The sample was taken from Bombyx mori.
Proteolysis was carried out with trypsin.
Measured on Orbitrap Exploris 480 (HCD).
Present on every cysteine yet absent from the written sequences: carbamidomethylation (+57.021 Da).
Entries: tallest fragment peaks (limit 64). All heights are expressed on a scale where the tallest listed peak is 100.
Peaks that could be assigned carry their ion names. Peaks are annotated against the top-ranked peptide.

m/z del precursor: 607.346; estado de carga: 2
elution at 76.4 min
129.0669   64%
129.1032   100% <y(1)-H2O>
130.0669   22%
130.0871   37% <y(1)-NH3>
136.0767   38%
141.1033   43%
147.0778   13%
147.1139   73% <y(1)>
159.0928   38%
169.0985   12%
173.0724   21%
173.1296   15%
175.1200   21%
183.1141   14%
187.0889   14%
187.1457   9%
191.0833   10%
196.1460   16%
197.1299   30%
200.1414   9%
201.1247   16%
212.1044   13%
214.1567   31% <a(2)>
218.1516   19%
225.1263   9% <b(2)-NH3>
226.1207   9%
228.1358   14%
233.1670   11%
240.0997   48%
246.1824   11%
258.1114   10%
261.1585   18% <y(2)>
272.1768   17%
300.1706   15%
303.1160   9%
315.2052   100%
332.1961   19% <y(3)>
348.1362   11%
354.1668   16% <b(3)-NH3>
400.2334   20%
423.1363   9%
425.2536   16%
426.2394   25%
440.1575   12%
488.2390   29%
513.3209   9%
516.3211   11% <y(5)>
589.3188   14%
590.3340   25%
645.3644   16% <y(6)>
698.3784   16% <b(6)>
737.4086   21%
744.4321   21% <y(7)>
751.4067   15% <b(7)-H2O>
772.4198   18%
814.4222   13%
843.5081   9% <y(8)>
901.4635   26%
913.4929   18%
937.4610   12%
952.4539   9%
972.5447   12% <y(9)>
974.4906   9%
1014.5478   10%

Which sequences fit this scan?
QIEVVEAIANK
Reliability: 99%
Apparently also in the isolation window: VTIECVIPQR/2 at m/z 607.83, with y(1) 175.1200, b(2) 201.1247, y(3) 400.2334, y(4) 513.3209, y(6) 772.4198, y(7) 901.4635, y(8) 1014.5478